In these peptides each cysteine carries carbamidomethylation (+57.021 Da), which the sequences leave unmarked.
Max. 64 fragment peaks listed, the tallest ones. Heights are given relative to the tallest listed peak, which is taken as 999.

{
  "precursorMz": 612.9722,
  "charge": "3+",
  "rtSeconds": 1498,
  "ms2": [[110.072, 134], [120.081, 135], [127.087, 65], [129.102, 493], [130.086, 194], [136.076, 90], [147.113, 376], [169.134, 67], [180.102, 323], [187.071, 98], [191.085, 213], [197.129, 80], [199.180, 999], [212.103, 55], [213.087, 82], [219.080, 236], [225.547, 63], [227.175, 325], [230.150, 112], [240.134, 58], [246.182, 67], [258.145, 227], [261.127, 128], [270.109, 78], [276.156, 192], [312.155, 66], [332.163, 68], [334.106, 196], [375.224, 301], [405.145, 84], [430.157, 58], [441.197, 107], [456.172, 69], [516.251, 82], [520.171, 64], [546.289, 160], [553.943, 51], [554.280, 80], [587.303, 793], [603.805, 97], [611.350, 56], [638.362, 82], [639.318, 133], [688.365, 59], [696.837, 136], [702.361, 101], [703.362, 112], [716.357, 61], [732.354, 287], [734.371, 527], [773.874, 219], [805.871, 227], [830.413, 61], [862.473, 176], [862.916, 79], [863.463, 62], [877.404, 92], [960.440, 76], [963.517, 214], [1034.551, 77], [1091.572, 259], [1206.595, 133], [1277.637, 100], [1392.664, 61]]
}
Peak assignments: {"y1": 147.11, "y2": 276.16, "y3": 375.22, "y5": 587.30, "y6": 734.37, "y7": 862.47, "y8": 963.52, "y9": 1034.55, "y10": 1091.57, "y10++": 546.29, "y11": 1206.60, "y11++": 603.81, "y12": 1277.64, "y12++": 639.32, "y13": 1392.66, "y13++": 696.84, "y14++": 732.35, "y15++": 805.87, "b2": 227.18, "y1-H2O": 129.10, "y1-NH3": 130.09, "y2-H2O": 258.15, "y6-H2O": 716.36, "y15-CH4SO++": 773.87, "a2": 199.18, "int. AD": 187.07, "int. M[Oxidation]A-CO": 191.09, "int. PD": 213.09, "int. M[Oxidation]A": 219.08, "int. TK": 230.15, "int. LM[Oxidation]": 261.13, "int. PDV": 312.16, "int. LM[Oxidation]A": 332.16, "int. M[Oxidation]AD": 334.11, "int. M[Oxidation]ADA": 405.15, "int. PDVE": 441.20, "immonium F": 120.08}
Proposed peptide: ILM[Oxidation]ADADGATKFPDVEK
ID confidence: 0.99
Not ruled out: none
Mods: oxidation on M3
Elemental formula: C80H129N19O28S
Precursor error: -1.5 ppm
Bonds covered: 14 of 16
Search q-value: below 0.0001
Protein match: Dolichyl-phosphate beta-glucosyltransferase (Alg5, Q9DB25)
Residues: 159-175
Measured neutral mass: 1835.895 Da
Residues whose order the peaks leave open: P13-D14

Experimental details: Organism(s): Mus musculus. The sample: strain: NIH3T3; material: cell lysate; extract: biotinylated 20(S)-hydroxycholesterol probe pulldown. Proteins were proteolysed with trypsin. Dissociation method: HCD.